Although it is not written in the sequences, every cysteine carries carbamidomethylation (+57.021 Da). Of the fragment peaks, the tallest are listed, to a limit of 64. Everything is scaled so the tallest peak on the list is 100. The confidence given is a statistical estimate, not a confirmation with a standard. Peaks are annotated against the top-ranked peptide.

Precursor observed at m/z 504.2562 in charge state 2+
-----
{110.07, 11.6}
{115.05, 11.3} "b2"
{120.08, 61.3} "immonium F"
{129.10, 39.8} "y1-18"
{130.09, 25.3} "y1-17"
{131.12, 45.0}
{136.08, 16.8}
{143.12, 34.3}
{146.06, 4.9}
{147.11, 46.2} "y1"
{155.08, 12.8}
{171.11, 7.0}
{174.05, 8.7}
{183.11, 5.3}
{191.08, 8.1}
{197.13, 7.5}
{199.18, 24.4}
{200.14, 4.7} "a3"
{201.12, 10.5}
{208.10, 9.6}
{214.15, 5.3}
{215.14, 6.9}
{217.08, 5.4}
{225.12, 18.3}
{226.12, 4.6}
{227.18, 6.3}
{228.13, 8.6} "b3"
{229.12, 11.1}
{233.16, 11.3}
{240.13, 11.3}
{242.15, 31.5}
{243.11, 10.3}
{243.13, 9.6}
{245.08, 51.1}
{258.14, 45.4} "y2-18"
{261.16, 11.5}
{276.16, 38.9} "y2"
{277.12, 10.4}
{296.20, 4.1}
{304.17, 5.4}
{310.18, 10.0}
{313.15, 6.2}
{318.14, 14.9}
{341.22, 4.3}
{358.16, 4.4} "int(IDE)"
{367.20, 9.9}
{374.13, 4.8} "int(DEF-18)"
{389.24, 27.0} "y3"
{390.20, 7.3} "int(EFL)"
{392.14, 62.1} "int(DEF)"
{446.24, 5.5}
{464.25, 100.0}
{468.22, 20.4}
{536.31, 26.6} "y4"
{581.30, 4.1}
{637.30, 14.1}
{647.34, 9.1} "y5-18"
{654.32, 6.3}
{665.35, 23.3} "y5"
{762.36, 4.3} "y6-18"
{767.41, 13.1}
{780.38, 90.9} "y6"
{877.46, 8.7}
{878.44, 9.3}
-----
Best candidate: GGIDEFLEK (high, 99%)
Mods: none | Chemical formula: C45H70N10O16 | Error: +0.7 ppm | Explained intensity: 46% | Bond coverage: 7 of 8 | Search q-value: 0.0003 | From protein: Cyclin-H (LOC118277920, A0A2H1WI10) | Protein positions: 185-193 | Observed mass: 1006.498 Da

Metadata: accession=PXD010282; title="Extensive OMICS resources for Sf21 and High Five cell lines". The study covers Spodoptera frugiperda and Trichoplusia ni. Experimental condition: strain: Sf21; material: cells; extract: tryptic peptides, high pH reversed-phase prefractionated; method: MaxQuant Andromeda peak list, HCD FTMS. Digest: trypsin. These are deconvoluted peaks, so an ion of higher charge, the precursor included, can appear at its 1+ m/z.